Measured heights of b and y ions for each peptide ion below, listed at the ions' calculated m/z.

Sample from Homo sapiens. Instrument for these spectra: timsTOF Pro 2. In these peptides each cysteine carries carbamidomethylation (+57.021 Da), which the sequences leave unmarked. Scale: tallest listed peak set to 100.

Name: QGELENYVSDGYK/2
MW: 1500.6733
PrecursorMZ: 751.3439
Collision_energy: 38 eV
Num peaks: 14
315.130 80 b3
367.198 100 y3
428.214 56 b4
482.225 49 y4
557.257 49 b5
569.257 68 y5
668.325 40 y6
671.299 26 b6
831.388 63 y7
834.363 48 b7
945.431 34 y8
1074.474 60 y9
1187.558 42 y10
1316.600 30 y11

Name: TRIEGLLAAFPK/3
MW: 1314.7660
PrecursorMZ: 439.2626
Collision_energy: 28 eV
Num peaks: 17
244.166 10 y2
371.240 36 b3
391.234 52 y3
392.240 17 b7++
462.271 32 y4
463.277 21 b9++
500.283 67 b4
533.308 89 y5
557.304 36 b5
646.392 38 y6
670.388 100 b6
759.476 21 y7
783.472 22 b7
816.498 25 y8
854.509 29 b8
925.547 32 b9
945.540 14 y9

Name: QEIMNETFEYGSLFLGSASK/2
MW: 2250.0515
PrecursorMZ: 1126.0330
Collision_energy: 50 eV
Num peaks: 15
371.193 39 b3
392.214 43 y4
449.235 100 y5
562.320 74 y6
709.388 79 y7
745.319 68 b6
846.366 54 b7
909.504 55 y9
966.525 53 y10
1122.477 47 b9
1129.589 47 y11
1258.631 34 y12
1285.541 36 b10
1405.700 22 y13
1506.747 55 y14

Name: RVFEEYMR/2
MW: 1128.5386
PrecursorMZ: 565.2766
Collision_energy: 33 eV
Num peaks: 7
469.223 70 y3
532.288 100 b4
661.330 84 b5
824.394 66 b6
874.376 87 y6
955.434 46 b7
973.445 87 y7

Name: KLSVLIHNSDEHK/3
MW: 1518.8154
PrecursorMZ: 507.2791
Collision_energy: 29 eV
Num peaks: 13
284.172 37 y2
433.691 74 y7++
490.233 100 y8++
546.775 63 y9++
554.311 57 b10++
615.273 55 y5
639.826 78 y11++
654.455 50 b6
687.362 72 b12++
696.367 89 y12++
729.316 52 y6
866.375 48 y7
1092.543 87 y9

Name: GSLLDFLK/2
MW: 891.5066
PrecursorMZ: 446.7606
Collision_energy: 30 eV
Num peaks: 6
260.197 39 y2
407.265 29 y3
522.292 33 y4
635.376 100 y5
748.460 58 y6
835.492 17 y7

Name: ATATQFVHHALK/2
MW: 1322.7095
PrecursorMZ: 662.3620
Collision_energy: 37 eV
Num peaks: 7
331.234 91 y3
468.293 100 y4
605.352 59 y5
851.489 71 y7
979.547 62 y8
993.490 85 b9
1177.611 11 b11

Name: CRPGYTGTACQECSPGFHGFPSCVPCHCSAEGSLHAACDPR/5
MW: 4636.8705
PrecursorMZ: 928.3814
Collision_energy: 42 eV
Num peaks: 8
272.172 85 y2
618.266 59 y5
893.393 66 b8
914.370 59 y16++
939.447 68 y8
962.896 50 y17++
964.431 60 b9
1092.446 100 y19++

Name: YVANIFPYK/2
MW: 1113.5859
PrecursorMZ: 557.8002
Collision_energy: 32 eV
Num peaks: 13
263.139 18 b2
310.176 22 y2
334.176 15 b3
407.229 54 y3
448.219 16 b4
554.297 9 y4
561.303 10 b5
667.381 12 y5
781.424 43 y6
805.424 7 b7
852.461 100 y7
951.530 15 y8
968.488 10 b8

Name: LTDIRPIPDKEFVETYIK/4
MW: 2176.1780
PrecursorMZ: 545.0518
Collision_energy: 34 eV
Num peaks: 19
348.706 7 b6++
423.260 82 y3
524.308 61 y4
578.816 86 y9++
599.351 83 b5
639.856 54 b11++
653.350 98 y5
684.856 61 y11++
696.404 100 b6
713.390 55 b12++
741.398 65 y12++
752.419 26 y6
809.488 23 b7
899.487 98 y7
924.517 43 y15++
1021.568 39 b9
1028.530 55 y8
1368.705 53 y11
1425.774 39 b12

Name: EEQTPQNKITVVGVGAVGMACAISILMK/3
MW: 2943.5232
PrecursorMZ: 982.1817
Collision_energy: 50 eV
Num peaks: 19
391.237 33 y3
488.199 68 b4
534.770 63 b9++
585.293 52 b10++
591.353 46 y5
684.362 15 b12++
704.438 42 y6
826.436 44 b16++
827.353 34 b7
935.505 100 y8
970.001 52 b19++
1006.542 41 y9
1068.532 15 b9
1137.583 37 y10
1194.604 22 y11
1268.648 27 b11
1293.673 32 y12
1367.717 34 b12
1421.731 15 y14

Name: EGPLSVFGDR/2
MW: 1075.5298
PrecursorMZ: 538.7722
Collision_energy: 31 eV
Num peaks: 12
284.124 36 b3
290.146 55 y2
347.167 53 y3
397.208 44 b4
484.240 41 b5
494.236 42 y4
593.304 100 y5
680.336 56 y6
730.377 33 b7
793.420 42 y7
890.473 37 y8
947.495 35 y9

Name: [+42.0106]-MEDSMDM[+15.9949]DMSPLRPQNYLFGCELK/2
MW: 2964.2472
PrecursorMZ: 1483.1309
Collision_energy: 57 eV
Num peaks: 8
549.270 100 y4
606.292 98 y5
753.360 98 y6
866.444 98 y7
1013.290 100 b8
1143.550 79 y9
1524.763 17 y12
1637.847 17 y13